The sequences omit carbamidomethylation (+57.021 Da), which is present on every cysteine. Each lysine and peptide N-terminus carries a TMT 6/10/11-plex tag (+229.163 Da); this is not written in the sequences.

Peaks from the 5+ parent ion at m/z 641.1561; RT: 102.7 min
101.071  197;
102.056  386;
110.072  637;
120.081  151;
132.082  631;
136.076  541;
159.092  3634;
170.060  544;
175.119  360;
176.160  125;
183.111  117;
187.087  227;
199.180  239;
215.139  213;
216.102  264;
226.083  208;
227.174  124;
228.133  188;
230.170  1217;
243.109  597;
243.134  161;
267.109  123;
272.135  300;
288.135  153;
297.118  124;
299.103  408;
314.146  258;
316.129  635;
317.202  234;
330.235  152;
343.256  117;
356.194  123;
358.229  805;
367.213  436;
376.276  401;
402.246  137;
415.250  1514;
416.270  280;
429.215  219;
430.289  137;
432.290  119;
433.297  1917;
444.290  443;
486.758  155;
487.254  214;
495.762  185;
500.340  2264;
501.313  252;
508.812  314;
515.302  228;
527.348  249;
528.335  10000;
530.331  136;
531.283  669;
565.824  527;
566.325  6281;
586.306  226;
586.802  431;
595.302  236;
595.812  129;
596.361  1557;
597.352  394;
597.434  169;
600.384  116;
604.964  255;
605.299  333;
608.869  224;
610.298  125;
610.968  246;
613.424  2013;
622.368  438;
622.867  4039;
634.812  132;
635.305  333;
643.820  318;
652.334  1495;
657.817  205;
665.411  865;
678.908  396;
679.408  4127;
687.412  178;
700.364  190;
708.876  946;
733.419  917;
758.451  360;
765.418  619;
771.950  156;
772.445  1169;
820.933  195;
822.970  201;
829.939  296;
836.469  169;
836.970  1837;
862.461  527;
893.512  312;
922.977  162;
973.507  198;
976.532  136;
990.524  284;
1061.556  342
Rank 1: SVGGKEDLIWELLNQAQEHYGK
P(correct): 0.99
Chemical formula: C136[13C]12H232N33[15N]3O42 | From protein: Serotransferrin (TF, A0ABI7XZV6) | Organism: Felis catus | Precursor neutral mass: 3200.744 Da
Assignments:
  566.325 b7++
  679.408 b9++
  622.867 b8++
  159.092 imm. W
  433.297 y2
  836.970 b11++
  596.361 y3
  652.334 y9++
  230.170 whole tag
  772.445 b10++
  708.876 y10++
  733.419 y4
  531.283 y7++
  110.072 imm. H
  316.129 int. WE
  765.418 y11++
  243.109 int. NQ
  136.076 imm. Y
  862.461 y5
  444.290 b5++
  367.213 y4++
  586.802 y8-NH3++
  376.276 y1
  102.056 imm. E
  1061.556 y7
  643.820 y9-NH3++
  508.812 b6++
  893.512 b12++
  829.939 y12++
  990.524 y6
  416.270 b2
  314.146 int. NQA
  199.180 int. LI-CO
  317.202 b1
  586.306 y8-H2O++
  429.215 int. IWE
  487.254 y6-NH3++
  215.139 int. EL-CO
  101.071 imm. Q
  820.933 y12-H2O++
  700.364 y10-NH3++
  228.133 int. LN
  495.762 y6++
  922.977 y13++
  243.134 int. EL
  486.758 y6-H2O++
  288.135 int. WE-CO
  227.174 int. LI
  356.194 int. LNQ
  267.109 int. EH

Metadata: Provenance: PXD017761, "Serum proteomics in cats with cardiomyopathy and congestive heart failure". Sampled organism(s): Felis catus. Sample conditions: material: serum. Protein digestion was performed with trypsin. MS used: Q Exactive.